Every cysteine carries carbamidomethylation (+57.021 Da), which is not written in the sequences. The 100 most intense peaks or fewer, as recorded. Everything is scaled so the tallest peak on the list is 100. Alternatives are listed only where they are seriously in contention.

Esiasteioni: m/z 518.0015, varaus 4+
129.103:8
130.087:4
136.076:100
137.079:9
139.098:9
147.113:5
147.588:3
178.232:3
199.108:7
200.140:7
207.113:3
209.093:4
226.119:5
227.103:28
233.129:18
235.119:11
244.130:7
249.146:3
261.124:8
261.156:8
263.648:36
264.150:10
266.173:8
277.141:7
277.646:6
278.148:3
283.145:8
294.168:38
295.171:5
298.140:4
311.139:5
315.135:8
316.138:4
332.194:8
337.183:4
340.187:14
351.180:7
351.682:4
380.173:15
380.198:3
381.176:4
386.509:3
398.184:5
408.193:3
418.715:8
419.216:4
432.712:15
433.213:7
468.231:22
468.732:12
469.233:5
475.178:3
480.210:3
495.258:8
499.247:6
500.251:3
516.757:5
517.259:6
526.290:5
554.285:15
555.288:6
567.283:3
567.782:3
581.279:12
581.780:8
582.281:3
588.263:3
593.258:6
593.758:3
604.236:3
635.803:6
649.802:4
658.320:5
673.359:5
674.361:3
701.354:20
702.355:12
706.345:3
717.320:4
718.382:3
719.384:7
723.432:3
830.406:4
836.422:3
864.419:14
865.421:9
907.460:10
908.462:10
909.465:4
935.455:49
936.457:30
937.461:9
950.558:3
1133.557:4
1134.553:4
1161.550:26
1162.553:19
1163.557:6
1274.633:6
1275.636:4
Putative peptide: RHPYFYAPELLYYANK with an aluminium ion in place of three protons (+23.958 Da) (unlocalised)
ID confidence: fairly confident
Taxon: Bos taurus
Marked peaks: y1 (147.113); y2 (261.156); y3 (332.194); y4 (495.258); y5 (658.320); y9 (1134.553); b2 (294.168); b2++ (147.588); b4 (554.285); b5 (701.354); b5++ (351.180); b6 (864.419); b6++ (432.712); b7 (935.455); b7++ (468.231); b9++ (593.258); b10++ (649.802); b11++ (706.345); y1-H2O (129.103); y1-NH3 (130.087); y2-NH3 (244.130); b2-NH3 (277.141); a2 (266.173); a4 (526.290); a5 (673.359); a6 (836.422); a7 (907.460); internal PY-CO (233.129); internal HP (235.119); internal PY (261.124); internal YF-CO (283.145); internal YF (311.139); internal HPY (398.184); internal PYF (408.193); Y immonium (136.076); Y immonium iso1 (137.079); b2 iso1 (295.171); b5++ iso1 (351.682); b6++ iso1 (433.213); b7++ iso1 (468.732); b7++ iso2 (469.233); b4 iso1 (555.288); b9++ iso1 (593.758); a5 iso1 (674.361); b5 iso1 (702.355); b6 iso1 (865.421); a7 iso1 (908.462); a7 iso2 (909.465); b7 iso1 (936.457); b7 iso2 (937.461)

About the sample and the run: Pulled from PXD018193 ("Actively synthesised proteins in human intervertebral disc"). Sample organism: Homo sapiens. Conditions of this sample: material: nucleus pulposus; clinical group: adolescent idiopathic scoliosis (young, non-degenerated); treatment: ex vivo explant culture with heavy arginine and lysine in hypoxia (1% oxygen); time: 7 days; medium: arginine- and lysine-free alpha-MEM with 10% dialysed FBS, Arg6 and Lys4. Peptides were produced with trypsin as the protease. Spectra from Orbitrap Fusion Lumos, fragmentation method HCD.